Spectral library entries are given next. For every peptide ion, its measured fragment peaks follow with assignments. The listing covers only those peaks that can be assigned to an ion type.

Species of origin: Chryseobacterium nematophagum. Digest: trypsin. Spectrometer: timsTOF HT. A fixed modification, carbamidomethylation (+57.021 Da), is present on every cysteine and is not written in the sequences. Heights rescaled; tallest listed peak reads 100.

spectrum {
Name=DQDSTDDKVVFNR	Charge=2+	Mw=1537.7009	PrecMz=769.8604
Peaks
1538.712;100 parent, 1180.597;4 y10, 1295.627;4 y11, 1423.680;3 y12, 535.300;3 y4
1093.560;2 y9, 762.460;2 y6, 1405.672;2 y12-H2O, 436.232;2 y3, 634.371;2 y5
712.351;2 y12(2+), 877.486;1 y7, 1406.645;1 y12-NH3, 359.120;1 b3
}
Estimated probability: 99%

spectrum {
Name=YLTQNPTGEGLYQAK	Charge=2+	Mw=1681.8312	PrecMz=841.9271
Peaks
1063.544;100 y10, 1682.841;98 parent, 620.304;37 b5, 1406.695;36 y13, 1177.584;34 y11
1305.646;20 y12, 865.442;20 y8, 679.380;15 y6, 603.279;12 b5-NH3, 509.271;12 y4
966.490;10 y9, 1388.677;9 y13-H2O, 378.204;7 b3, 602.292;7 b5-H2O, 1287.628;6 y12-H2O
277.158;6 b2, 506.265;6 b4, 346.211;6 y3, 344.156;5 TQN internal, 1160.556;5 y11-NH3
808.423;5 y7, 532.269;4 y10(2+), 488.250;4 b4-H2O, 1519.773;4 y14, 818.415;4 b7
987.454;3 b9-NH3, 1045.532;3 y10-H2O, 801.380;3 b7-NH3, 1004.462;3 b9, 1536.744;3 b14
592.314;3 a5, 875.423;3 b8, 644.328;2 y12-H2O(2+), 230.113;2 TQ internal, 1501.765;2 y14-H2O
}
Estimated probability: 99%

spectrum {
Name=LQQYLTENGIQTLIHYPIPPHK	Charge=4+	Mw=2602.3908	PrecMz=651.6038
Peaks
1443.812;100 y12, 1425.786;87 y12-H2O, 478.275;80 y4, 1727.964;68 y15, 688.416;48 y6
1613.903;36 y14, 533.275;33 b4, 1556.898;30 y13, 1856.993;29 y16, 1940.055;24 y17-H2O
1941.015;23 y17-NH3, 370.209;23 b3, 628.344;21 b5-H2O, 292.132;19 QY internal, 646.362;16 b5
551.315;15 y9(2+), 285.156;13 NGI internal, 494.769;12 y8(2+), 851.481;12 y7, 381.225;11 y3
729.385;11 b6-H2O, 1047.512;11 b9, 2473.291;9 y21-NH3, 1101.633;9 y9
}
Estimated probability: 99%

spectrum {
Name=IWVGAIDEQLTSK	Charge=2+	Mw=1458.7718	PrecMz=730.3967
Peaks
1459.779;100 parent, 1061.550;49 y10, 1160.618;47 y11, 300.171;17 b2, 820.409;16 y7
1004.530;10 y9, 272.175;9 a2, 933.498;6 y8, 705.369;6 y6, 1330.679;5 y12-NH3 M+1
399.240;5 b3, 1329.676;4 y12-NH3, 527.296;4 b5, 802.408;4 y7-H2O
}
Estimated probability: 99%